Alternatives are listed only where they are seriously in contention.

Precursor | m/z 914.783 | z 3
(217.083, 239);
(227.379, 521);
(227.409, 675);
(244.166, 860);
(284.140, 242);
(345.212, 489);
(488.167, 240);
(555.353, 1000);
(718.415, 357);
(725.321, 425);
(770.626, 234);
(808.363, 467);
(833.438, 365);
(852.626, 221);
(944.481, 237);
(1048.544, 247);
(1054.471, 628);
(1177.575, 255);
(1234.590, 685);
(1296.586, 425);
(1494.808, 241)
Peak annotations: 555.353 = y5+, 244.166 = y2+, 1234.590 = y11+, 1054.471 = b9+, 345.212 = y3+, 725.321 = b6+, 1296.586 = b11+, 833.438 = y7+, 718.415 = y6+, 1177.575 = y10+, 1048.544 = y9+, 217.083 = TD internal, 944.481 = y8-NH3+
Match: FGYELDITDIEVIGESQDYPITPK, probability 0.90
PTMs: none | Chemical formula: C125H188N26O43 | Calculated monoisotopic mass: 2741.3324 Da | Organism: Streptococcus pneumoniae | Observed mass: 2741.327 Da | Order taken from the database: F1-D6, I7-D9, I10-E11, V12-I13, S16-Q17, P20-I21, P23-K24

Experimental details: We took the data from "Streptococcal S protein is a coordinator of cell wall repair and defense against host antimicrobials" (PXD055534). Sample species: Streptococcus pneumoniae D39. Sample details: strain: D39; material: cell lysate; medium: C+Y medium; time: exponential phase (OD600 0.2); extract: GFP-Trap pull-down. Enzyme: trypsin. Tandem mass spectra were obtained on Orbitrap Exploris 480.